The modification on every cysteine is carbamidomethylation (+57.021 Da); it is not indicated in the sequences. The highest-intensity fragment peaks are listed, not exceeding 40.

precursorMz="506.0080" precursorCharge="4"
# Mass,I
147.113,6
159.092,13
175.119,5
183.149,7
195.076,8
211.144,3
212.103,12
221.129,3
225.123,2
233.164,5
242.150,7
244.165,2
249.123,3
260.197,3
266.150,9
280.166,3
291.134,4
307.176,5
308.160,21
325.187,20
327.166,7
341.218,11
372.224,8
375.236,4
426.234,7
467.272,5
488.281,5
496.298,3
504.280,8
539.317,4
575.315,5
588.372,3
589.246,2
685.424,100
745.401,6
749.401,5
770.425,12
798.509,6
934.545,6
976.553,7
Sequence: IRQEAFKEEEWAETVR (90%)
Formula: C89H137N25O29
Theoretical neutral mass: 2020.0014 Da
Explained intensity: 12%
Bonds covered: 5 of 15
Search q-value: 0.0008
Protein match: NIPSNAP domain-containing protein (NEMVEDRAFT_v1g186249, A7S6D8)
Position in protein: 203-218
Taxon: Nematostella vectensis
Measured neutral mass: 2020.003 Da
Peaks accounted for:
159.092: imm. W
175.119: y1
375.236: y3
504.280: y4
575.315: y5
745.401: b6

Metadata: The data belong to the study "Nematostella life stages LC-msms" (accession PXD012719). This sample is of Nematostella vectensis origin. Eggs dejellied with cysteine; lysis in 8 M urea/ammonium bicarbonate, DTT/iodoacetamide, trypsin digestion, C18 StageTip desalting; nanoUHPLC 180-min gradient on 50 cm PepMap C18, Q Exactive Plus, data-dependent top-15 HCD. Cleaved with trypsin. These are deconvoluted peaks, so an ion of higher charge, the precursor included, can appear at its 1+ m/z.